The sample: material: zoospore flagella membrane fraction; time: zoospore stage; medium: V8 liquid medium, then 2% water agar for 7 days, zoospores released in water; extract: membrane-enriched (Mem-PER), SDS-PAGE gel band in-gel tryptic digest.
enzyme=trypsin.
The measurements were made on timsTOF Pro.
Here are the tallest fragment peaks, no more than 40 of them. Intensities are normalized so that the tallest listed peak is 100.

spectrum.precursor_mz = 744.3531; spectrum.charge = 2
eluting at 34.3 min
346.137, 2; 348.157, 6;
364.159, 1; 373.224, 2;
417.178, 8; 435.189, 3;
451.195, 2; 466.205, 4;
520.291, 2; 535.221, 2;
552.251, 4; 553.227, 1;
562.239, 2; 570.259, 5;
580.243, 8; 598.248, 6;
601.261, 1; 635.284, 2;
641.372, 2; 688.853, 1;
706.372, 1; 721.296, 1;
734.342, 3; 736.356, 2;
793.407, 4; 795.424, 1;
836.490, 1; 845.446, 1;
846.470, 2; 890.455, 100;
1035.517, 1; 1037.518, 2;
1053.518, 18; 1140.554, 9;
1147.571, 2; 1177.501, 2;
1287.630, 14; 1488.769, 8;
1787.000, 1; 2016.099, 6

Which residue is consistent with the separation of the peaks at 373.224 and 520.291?
Difference 147.067, in line with phenylalanine (F) (residue mass 147.068).

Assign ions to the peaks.
373.224  y3
520.291  y4
706.372  y5
793.407  y6
890.455  y7
1053.518  y8
1140.554  y9
1287.630  y10
348.157  b3
435.189  b4
598.248  b5
1035.517  y8-H2O
417.178  b4-H2O
580.243  b5-H2O
570.259  a5

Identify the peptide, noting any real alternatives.
AEFSYPSWFTPR
How sure: very high
Runners-up: none

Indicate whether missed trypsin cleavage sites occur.
None present.

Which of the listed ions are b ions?
b3, b4 and b5.